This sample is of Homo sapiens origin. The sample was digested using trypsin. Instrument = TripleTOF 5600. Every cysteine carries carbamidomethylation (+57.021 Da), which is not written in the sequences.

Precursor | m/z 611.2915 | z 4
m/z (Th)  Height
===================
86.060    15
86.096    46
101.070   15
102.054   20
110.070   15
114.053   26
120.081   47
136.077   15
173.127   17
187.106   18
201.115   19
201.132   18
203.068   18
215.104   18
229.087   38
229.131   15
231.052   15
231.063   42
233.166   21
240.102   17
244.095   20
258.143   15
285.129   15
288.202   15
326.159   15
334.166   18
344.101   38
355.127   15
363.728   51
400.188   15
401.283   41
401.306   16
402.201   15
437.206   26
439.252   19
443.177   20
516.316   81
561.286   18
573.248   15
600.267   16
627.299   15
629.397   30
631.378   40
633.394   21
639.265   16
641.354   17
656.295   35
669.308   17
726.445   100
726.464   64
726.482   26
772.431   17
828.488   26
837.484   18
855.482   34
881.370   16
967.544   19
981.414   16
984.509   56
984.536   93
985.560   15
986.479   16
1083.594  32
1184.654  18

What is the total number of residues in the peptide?
The peptide is 21 residues long.

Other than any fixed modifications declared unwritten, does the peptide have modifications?
Yes. Modification list: acetylation on the N-terminus.

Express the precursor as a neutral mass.
Computed: 2441.137 Da. Method: (m/z − 1.00728) × 4.

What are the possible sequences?
(+42.01)-ADDVDQQQTTNTVEEPLDLIR [99%]

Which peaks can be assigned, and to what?
288.202 → y2
401.283 → y3
516.316 → y4
629.397 → y5
726.445 → y6
363.728 → y6²⁺
855.482 → y7
984.536 → y8
1083.594 → y9
1184.654 → y10
114.053 → b1
443.177 → b4
837.484 → y7-H2O
86.060 → a1
439.252 → internal PLDL
86.096 → Imm-L/I
101.070 → Imm-Q
102.054 → Imm-E

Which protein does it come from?
U6 snRNA-associated Sm-like protein LSm3 (LSM3, P62310), residues 2 to 22.